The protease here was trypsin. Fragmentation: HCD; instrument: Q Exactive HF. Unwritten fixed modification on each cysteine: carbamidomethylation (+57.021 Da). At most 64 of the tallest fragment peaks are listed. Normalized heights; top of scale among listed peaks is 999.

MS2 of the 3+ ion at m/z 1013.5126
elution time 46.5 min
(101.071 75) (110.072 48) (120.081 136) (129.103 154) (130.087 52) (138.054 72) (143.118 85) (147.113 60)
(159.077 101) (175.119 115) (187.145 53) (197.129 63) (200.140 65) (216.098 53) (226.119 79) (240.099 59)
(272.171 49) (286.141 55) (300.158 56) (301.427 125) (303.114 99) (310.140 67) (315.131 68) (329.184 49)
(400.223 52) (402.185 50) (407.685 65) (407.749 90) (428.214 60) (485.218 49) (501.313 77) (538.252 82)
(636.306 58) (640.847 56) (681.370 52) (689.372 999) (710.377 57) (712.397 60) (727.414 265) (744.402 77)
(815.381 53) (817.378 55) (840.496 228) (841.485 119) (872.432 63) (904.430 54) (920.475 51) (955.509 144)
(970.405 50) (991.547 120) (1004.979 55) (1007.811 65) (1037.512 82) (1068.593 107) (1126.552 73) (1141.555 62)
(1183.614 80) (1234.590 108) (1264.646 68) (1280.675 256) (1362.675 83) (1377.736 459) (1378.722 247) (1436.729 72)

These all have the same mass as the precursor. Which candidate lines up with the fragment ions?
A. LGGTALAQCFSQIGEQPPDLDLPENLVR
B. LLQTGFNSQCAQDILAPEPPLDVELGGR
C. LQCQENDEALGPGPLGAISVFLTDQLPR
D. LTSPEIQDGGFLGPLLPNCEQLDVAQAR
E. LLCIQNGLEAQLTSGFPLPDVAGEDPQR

A, namely LGGTALAQCFSQIGEQPPDLDLPENLVR. For the b and y ions, the match counts are 16 for A, 2 for B, 3 for C, 1 for D and 2 for E.

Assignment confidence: 0.99
Labelled peaks: 175.119 = y1, 501.313 = y4, 727.414 = y6, 840.496 = y7, 955.509 = y8, 1068.593 = y9, 1183.614 = y10, 1280.675 = y11, 640.847 = y11++, 1377.736 = y12, 689.372 = y12++, 329.184 = b4, 400.223 = b5, 712.397 = b8, 872.432 = b9, 1234.590 = b12, 710.377 = y6-NH3, 744.402 = y13-H2O++, 143.118 = a2, 200.140 = a3, 159.077 = internal GT, 216.098 = internal SQ, 226.119 = internal QP, 300.158 = internal IGE, 310.140 = internal PPD, 315.131 = internal GEQ, 428.214 = internal QIGE, 538.252 = internal PPDLD, 101.071 = imm. Q, 120.081 = imm. F